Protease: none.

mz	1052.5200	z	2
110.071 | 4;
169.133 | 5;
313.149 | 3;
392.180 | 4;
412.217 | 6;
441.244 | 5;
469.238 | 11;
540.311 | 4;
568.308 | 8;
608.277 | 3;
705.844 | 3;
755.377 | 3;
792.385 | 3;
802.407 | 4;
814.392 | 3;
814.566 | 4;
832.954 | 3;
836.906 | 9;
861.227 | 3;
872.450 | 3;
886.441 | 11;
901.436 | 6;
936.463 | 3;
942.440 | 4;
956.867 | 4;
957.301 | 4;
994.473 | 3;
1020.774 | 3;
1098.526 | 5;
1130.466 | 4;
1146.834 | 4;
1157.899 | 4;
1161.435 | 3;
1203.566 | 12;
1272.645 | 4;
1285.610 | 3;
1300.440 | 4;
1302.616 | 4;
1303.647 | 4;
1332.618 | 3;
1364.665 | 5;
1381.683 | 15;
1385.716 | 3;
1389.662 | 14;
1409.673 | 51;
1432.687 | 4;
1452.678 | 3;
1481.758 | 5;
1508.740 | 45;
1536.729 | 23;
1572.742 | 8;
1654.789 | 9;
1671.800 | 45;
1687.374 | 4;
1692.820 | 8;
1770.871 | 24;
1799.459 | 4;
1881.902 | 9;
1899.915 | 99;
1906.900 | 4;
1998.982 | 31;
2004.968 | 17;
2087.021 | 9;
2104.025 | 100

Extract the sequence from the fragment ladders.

A neutral mass of 2103.025 Da follows from the precursor at m/z 1052.5200 with charge 2+.

y-ion series, C-terminus onward, starting at 19.018 (water plus a proton):
y(n) 1203.566: +1184.548 = residues not identified by this step
y(n) 1302.616: +99.050 = V
y(n) 1389.662: +87.046 = S
y(n) 1536.729: +147.067 = F
y(n) 1692.820: +156.091 = a gap consistent with R, or G + V
y(n) 2004.968: +312.148 = residues not identified by this step
Remaining mass between the last y ion and MH+: 99.06 = V

b ladder (N-terminus first), start = proton (1.007):
b(n) 412.217: +411.210 = residues not identified by this step
b(n) 469.238: +57.021 = G
b(n) 568.308: +99.070 = V
b(n) 802.407: +234.099 = a gap consistent with A + Y, or F + S, or H + P
b(n) 1409.673: +607.266 = residues not identified by this step
b(n) 1508.740: +99.067 = V
b(n) 1671.800: +163.060 = Y
b(n) 1770.871: +99.071 = V
b(n) 1899.915: +129.044 = E
b(n) 1998.982: +99.067 = V
From: last b ion; to: whole peptide (MH+ - H2O); difference: 87.04 = S

From b 1409.673, y 1203.566 and the neutral mass: 508.20 = residues not identified by this step

Partial sequence: V<312.148>GVFSV<508.20>VYVEVS.

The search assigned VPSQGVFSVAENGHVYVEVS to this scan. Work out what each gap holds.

312.148: PSQ, 312.143 by calculation
508.20: AENGH, 508.203 by calculation
Whole peptide: calculated 2103.027 Da, measured 2103.025.

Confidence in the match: 0.99
Annotation:
ion	m/z
imm(H)	110.071
a2	169.133
PSQ internal	313.149
YVE internal	392.180
b4	412.217
a5	441.244
b5	469.238
a6	540.311
b6	568.308
b8	802.407
y19-NH3(2+)	994.473
y11	1203.566
y12-NH3	1285.610
y12	1302.616
a14	1381.683
y13	1389.662
b14	1409.673
b15	1508.740
y14	1536.729
b16-NH3	1654.789
b16	1671.800
y16	1692.820
b17	1770.871
b18-H2O	1881.902
b18	1899.915
b19	1998.982
y19	2004.968
precursor	2104.025